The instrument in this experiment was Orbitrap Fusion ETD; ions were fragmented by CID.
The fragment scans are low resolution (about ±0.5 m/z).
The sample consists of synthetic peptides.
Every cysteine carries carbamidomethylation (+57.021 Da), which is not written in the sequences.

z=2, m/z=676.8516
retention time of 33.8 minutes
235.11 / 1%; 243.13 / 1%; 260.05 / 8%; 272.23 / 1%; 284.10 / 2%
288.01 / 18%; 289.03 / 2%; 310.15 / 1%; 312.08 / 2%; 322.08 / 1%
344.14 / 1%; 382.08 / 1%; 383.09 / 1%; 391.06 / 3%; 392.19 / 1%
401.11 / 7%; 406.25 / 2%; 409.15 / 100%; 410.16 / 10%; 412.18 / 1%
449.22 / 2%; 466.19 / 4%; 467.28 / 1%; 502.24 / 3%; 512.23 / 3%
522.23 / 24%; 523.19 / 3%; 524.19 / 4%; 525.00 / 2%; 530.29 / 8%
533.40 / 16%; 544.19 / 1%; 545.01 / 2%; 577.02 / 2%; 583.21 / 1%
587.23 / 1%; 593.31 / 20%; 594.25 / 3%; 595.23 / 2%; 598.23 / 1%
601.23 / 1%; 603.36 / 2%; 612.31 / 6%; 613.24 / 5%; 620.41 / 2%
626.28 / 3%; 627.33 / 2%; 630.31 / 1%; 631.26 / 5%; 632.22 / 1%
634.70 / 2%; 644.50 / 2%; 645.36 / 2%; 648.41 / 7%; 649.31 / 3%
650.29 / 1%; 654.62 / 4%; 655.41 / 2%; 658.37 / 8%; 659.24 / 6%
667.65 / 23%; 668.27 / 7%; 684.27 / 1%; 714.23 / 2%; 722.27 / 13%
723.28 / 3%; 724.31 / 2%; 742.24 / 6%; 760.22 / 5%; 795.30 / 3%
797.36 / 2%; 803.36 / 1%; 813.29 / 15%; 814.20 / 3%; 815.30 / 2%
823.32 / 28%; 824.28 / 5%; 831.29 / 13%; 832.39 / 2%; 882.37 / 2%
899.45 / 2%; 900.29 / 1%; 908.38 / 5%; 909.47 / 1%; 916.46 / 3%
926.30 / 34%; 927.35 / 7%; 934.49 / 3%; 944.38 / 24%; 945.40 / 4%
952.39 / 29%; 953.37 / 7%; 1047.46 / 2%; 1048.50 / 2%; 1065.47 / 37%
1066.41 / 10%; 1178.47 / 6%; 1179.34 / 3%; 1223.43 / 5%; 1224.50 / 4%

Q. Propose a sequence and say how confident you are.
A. TWLETEALPHR, 99%

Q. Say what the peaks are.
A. 409.15 = y3 | 1065.47 = y9 | 926.30 = b8-H2O | 952.39 = y8 | 823.32 = y7 | 522.23 = y4 | 944.38 = b8 | 667.65 = precursor-H2O²⁺ | 593.31 = y5 | 288.01 = b2 | 533.40 = y9²⁺ | 813.29 = b7-H2O | 722.27 = y6 | 831.29 = b7 | 410.16 = y3+i | 1066.41 = y9+i | 260.05 = a2 | 530.29 = b4 | 953.37 = y8+i | 927.35 = b8-H2O+i | 401.11 = b3 | 1178.47 = b10 | 742.24 = b6-H2O | 824.28 = y7+i | 631.26 = b5 | 760.22 = b6 | 945.40 = b8+i | 594.25 = y5+i | 523.19 = y4+i | 814.20 = b7-H2O+i | 626.28 = y10²⁺ | 1179.34 = b10+i | 512.23 = b4-H2O | 391.06 = y3-H2O | 723.28 = y6+i | 502.24 = a4 | 1047.46 = y9-H2O | 832.39 = b7+i | 632.22 = b5+i

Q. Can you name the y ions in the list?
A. y3, y4, y5, y6, y7, y8, y9 and y10.

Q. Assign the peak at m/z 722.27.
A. The peak at m/z 722.27 belongs to y6, i.e. the last 6 residues (EALPHR), charge 1+.